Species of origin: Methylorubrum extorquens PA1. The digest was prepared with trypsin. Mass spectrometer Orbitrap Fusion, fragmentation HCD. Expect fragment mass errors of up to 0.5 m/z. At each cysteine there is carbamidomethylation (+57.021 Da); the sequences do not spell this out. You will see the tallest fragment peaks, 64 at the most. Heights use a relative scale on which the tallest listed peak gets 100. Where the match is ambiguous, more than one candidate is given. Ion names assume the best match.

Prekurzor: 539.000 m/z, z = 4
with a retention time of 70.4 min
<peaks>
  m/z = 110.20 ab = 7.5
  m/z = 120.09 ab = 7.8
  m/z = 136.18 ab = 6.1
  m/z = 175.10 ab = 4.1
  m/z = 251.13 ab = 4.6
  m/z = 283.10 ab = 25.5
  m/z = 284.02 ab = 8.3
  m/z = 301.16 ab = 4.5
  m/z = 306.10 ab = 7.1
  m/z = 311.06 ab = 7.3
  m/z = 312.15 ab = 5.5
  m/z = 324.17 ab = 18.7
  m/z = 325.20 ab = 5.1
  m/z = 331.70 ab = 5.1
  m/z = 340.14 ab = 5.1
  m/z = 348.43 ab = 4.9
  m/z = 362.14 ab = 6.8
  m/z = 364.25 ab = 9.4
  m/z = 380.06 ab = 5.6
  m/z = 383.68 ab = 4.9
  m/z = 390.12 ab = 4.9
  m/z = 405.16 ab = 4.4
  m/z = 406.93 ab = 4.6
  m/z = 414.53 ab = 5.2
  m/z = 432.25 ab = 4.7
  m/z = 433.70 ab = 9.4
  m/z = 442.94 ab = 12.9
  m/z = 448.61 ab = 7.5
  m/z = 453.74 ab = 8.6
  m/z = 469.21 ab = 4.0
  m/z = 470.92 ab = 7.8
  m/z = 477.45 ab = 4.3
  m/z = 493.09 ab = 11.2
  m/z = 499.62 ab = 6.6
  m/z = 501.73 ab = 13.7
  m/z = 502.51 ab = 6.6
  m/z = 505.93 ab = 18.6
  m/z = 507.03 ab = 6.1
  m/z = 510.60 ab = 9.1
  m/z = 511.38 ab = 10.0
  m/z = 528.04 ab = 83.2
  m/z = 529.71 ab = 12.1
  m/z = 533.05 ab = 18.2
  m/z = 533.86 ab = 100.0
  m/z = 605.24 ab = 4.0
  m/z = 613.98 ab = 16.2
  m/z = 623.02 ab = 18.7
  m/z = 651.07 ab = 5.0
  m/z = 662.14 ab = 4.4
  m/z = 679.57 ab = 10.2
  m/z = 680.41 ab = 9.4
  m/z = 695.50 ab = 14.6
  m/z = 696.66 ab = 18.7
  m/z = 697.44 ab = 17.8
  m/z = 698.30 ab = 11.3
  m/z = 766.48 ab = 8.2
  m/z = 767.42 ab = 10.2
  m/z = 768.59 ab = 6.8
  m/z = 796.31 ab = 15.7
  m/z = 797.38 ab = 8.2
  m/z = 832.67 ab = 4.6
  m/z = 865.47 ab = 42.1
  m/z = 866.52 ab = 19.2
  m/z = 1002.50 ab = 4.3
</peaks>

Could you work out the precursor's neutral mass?
It is 2151.971 Da, since (m/z − 1.00728) × 4 gives that value.

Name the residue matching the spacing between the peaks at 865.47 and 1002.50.
For a gap of 137.03, the match is histidine (H), with residue mass 137.06.

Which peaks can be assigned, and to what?
imm(H) = 110.20 | imm(F) = 120.09 | y1 = 175.10 | b2 = 324.17 | y8^2 = 501.73 | y10-H2O^2 = 613.98 | y10^2 = 623.02 | y11^2 = 679.57 | b6 = 796.31 | b6+i = 797.38 | y7 = 865.47 | y7+i = 866.52 | y8 = 1002.50

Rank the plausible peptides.
WHEEDVLEIHPFDAEMR (0.99)

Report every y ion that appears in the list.
y1, y7, y8, y10 and y11.